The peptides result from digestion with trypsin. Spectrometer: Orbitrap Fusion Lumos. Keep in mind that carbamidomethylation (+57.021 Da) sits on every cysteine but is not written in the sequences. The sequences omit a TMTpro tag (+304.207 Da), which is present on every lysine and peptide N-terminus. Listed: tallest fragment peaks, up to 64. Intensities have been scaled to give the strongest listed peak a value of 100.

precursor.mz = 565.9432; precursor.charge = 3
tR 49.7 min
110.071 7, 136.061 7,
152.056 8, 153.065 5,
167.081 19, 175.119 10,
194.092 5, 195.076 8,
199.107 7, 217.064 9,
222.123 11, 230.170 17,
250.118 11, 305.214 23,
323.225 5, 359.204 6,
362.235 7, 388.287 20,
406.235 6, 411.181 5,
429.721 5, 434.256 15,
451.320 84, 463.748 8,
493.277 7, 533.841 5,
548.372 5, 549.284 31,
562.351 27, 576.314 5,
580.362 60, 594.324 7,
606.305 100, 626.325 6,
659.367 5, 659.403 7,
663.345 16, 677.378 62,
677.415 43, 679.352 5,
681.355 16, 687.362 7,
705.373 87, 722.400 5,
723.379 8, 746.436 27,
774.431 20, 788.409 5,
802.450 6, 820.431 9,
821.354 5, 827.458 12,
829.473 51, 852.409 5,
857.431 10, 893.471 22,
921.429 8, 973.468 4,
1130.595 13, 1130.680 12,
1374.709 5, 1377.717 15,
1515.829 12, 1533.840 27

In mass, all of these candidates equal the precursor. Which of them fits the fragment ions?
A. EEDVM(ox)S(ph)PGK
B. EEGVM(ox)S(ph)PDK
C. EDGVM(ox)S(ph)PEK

Choose C, EDGVM(ox)S(ph)PEK. In terms of matched b and y ions, the counts are 2 for A, 2 for B and 8 for C.

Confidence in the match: confident, 99%
Annotation: 305.214 (whole tag), 434.256 (b1), 451.320 (y1), 549.284 (b2), 562.351 (y2-H2O), 580.362 (y2), 606.305 (b3), 659.403 (y3-H2O), 677.378 (a4), 677.415 (y3), 687.362 (b4-H2O), 705.373 (b4), 746.436 (y4-H3PO4), 788.409 (b5-CH4SO), 852.409 (b5), 893.471 (y5-H3PO4), 921.429 (b6-H3PO4)